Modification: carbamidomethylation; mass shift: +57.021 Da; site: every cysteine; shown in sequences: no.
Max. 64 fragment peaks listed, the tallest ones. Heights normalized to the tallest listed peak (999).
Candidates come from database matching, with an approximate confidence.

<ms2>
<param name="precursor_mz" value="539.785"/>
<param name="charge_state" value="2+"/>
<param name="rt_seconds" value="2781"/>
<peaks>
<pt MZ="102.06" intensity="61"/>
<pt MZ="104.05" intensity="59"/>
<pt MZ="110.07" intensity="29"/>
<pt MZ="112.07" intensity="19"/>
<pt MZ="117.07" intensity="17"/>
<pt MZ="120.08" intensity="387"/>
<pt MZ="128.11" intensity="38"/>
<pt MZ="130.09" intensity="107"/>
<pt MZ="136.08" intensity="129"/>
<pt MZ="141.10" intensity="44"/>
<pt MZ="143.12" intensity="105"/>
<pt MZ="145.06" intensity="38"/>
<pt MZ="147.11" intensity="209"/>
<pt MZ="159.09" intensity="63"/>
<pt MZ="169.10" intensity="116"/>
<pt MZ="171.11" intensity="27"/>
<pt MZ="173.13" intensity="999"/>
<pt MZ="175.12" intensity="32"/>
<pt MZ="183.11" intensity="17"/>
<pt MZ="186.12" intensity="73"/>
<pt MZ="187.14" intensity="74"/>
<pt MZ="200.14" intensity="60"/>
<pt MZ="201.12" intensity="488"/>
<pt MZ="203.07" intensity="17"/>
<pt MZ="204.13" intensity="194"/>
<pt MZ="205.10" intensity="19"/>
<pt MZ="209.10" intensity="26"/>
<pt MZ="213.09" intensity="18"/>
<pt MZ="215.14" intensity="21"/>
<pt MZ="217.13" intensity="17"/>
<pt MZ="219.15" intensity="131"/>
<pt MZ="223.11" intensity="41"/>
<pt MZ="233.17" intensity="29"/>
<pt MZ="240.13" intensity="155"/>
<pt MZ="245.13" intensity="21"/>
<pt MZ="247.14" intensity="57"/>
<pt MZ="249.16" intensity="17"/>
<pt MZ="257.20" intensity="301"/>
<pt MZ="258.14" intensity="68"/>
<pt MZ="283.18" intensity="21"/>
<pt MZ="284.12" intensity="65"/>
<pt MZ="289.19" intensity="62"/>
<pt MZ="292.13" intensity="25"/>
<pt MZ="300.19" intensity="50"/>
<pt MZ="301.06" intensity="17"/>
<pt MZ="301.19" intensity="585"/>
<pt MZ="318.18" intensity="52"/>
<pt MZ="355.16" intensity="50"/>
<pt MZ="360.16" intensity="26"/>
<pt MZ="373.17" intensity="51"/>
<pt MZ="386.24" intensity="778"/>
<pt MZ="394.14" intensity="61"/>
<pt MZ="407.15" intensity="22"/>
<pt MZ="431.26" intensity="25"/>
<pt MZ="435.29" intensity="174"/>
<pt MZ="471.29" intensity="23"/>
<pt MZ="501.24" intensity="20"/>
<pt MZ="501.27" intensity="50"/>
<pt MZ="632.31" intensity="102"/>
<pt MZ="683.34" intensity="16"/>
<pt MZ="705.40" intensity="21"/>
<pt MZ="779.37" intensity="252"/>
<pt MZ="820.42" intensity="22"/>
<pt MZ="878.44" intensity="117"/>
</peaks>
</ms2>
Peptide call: SLVFMDPAAK (confident, 99%)
Mods: none | From protein: DUF4139 domain-containing protein (TPE_0016, S6A7Q9) | Location: 76-85 | Stretches of unproven order: S1-L2
Ion assignments: 147.11 y1, 289.19 y3, 386.24 y4, 501.27 y5, 632.31 y6, 779.37 y7, 878.44 y8, 201.12 b2, 300.19 b3, 130.09 y1-NH3, 200.14 y2-H2O, 183.11 b2-H2O, 173.13 a2, 141.10 internal-PA-CO, 169.10 internal-PA, 213.09 internal-DP, 219.15 internal-VF-CO, 240.13 internal-PAA, 247.14 internal-VF, 284.12 internal-DPA, 355.16 internal-DPAA, 394.14 internal-FMD, 104.05 imm M, 120.08 imm F

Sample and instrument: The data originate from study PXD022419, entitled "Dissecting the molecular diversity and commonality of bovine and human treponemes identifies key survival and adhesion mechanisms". Experimental condition: organism: Treponema pedis; material: cell pellet. Protein cleavage by trypsin. Measured on Q Exactive.